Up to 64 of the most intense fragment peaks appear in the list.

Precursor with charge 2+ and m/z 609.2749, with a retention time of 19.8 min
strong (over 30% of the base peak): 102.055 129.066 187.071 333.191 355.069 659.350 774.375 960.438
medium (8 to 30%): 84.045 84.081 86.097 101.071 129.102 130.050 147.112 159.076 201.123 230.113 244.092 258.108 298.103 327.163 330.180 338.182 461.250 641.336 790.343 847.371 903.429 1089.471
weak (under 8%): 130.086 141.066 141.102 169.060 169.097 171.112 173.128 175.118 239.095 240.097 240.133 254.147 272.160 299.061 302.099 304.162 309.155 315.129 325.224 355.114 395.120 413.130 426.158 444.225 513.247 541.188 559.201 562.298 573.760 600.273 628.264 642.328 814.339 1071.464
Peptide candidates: {"AGEGEDPTQWK": "99%"}
Mods: none | Formula: C52H76N14O20 | Precursor error: -0.6 ppm | Explained intensity: 77% | Bonds covered: 10 of 10 | Order not fixed by the main ion series: none
Interpreted peaks: y1 (147.112); y2 (333.191); y3 (461.250); y4 (562.298); y5 (659.350); y5^2 (330.180); y6 (774.375); y7 (903.429); y8 (960.438); y9 (1089.471); y10^2 (573.760); b2 (129.066); b3 (258.108); b4 (315.129); b6 (559.201); y1-H2O (129.102); y1-NH3 (130.086); y3-NH3 (444.225); y5-H2O (641.336); y5-NH3 (642.328); y9-H2O (1071.464); b3-H2O (240.097); b5-H2O (426.158); b6-H2O (541.188); a2 (101.071); a3 (230.113); prec-H2O^2 (600.273); internal-GE-CO (159.076); internal-GE-H2O (169.060); internal-GE (187.071); internal-GEG (244.092); internal-GED (302.099); internal-PTQ-H2O (309.155); internal-PTQ (327.163); internal-PTQW (513.247); immonium E-H2O (84.045); immonium K-NH3 (84.081); immonium E (102.055)

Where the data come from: The sample: material: salivary glands (mature females); extract: soluble protein, trypsin digest. Proteins were proteolysed with trypsin. The instrument in this experiment was Q Exactive Plus.